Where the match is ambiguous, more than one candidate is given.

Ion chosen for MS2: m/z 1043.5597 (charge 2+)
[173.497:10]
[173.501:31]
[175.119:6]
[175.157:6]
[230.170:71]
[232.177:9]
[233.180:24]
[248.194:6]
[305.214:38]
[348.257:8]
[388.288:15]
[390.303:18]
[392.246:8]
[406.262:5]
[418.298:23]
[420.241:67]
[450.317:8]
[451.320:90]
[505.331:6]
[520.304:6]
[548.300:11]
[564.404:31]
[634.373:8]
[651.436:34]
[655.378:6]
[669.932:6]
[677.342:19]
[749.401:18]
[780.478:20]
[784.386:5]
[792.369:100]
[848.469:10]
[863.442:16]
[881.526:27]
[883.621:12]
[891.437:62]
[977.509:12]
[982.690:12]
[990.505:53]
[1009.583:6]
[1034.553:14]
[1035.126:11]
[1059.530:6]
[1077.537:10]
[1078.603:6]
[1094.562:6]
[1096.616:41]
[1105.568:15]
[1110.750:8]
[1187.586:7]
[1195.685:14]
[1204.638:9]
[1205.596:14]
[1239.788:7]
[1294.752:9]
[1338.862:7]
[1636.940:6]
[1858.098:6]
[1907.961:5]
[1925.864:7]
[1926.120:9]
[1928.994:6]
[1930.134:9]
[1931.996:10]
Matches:
1) [TMTpro]-DQEDVVSQTESLK[TMTpro] (prob. 0.99)
PTMs: a TMTpro tag on the N-terminus and a TMTpro tag on K13
Formula: C76[13C]14H150N18[15N]4O33
Calculated monoisotopic mass: 2085.1087 Da
Matched intensity: 61%
Cleavages seen: 12 of 12
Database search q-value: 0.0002
Protein match: Spen family transcriptional repressor (Spen, F1M816)
Residues: 3664-3676
Organism: Rattus norvegicus
Precursor neutral mass: 2085.105 Da
Assigned peaks:
[173.497:10] <n/a>
[173.501:31] <n/a>
[175.119:6] <n/a>
[175.157:6] <n/a>
[230.170:71] <n/a>
[232.177:9] <n/a>
[233.180:24] <n/a>
[248.194:6] <n/a>
[305.214:38] <intact tag>
[348.257:8] <n/a>
[388.288:15] <n/a>
[390.303:18] <n/a>
[392.246:8] <a1>
[406.262:5] <n/a>
[418.298:23] <n/a>
[420.241:67] <b1>
[450.317:8] <n/a>
[451.320:90] <y1>
[505.331:6] <n/a>
[520.304:6] <a2>
[548.300:11] <b2>
[564.404:31] <y2>
[634.373:8] <n/a>
[651.436:34] <y3>
[655.378:6] <n/a>
[669.932:6] <n/a>
[677.342:19] <b3>
[749.401:18] <n/a>
[780.478:20] <y4>
[784.386:5] <n/a>
[792.369:100] <b4>
[848.469:10] <n/a>
[863.442:16] <a5>
[881.526:27] <y5>
[883.621:12] <n/a>
[891.437:62] <b5>
[977.509:12] <n/a>
[982.690:12] <n/a>
[990.505:53] <b6>
[1009.583:6] <y6>
[1034.553:14] <parent-H2O²⁺>
[1035.126:11] <n/a>
[1059.530:6] <b7-H2O>
[1077.537:10] <b7>
[1078.603:6] <y7-H2O>
[1094.562:6] <n/a>
[1096.616:41] <y7>
[1105.568:15] <n/a>
[1110.750:8] <n/a>
[1187.586:7] <b8-H2O>
[1195.685:14] <y8>
[1204.638:9] <n/a>
[1205.596:14] <b8>
[1239.788:7] <n/a>
[1294.752:9] <y9>
[1338.862:7] <n/a>
[1636.940:6] <n/a>
[1858.098:6] <n/a>
[1907.961:5] <n/a>
[1925.864:7] <n/a>
[1926.120:9] <n/a>
[1928.994:6] <n/a>
[1930.134:9] <n/a>
[1931.996:10] <n/a>
Probable co-eluting peptide: [TMTpro]-LSEDVEQVK[TMTpro]K[TMTpro] (2+, m/z 1044.13): 505.33 [b2]; 634.37 [b3]; 749.40 [b4]; 848.47 [b5]; 883.62 [y2]; 977.51 [b6]; 982.69 [y3]; 1105.57 [b7]; 1110.75 [y4]; 1204.64 [b8]; 1239.79 [y5]; 1338.86 [y6]; 1636.94 [b9]

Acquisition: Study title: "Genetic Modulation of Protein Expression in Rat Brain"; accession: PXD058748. organism=Rattus norvegicus. Sample details: material: whole brain. Protease for the digest: trypsin. Instrument and fragmentation method: Orbitrap Fusion, HCD.